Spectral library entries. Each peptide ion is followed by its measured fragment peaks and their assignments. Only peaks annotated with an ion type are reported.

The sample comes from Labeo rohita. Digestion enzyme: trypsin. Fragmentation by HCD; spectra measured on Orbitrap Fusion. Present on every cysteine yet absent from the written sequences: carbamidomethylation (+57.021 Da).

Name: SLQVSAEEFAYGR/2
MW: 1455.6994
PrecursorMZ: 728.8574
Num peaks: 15
101.070 24 Q immonium
120.079 25 F immonium
136.075 27 Y immonium
173.127 45 a2
175.118 25 y1
201.122 27 b2
311.169 32 b3-H2O
329.180 37 b3
613.307 15 y5
742.348 20 y6
871.388 20 y7
942.426 28 y8
1029.458 100 y9
1128.520 48 y10
1256.573 12 y11
Match confidence: 0.99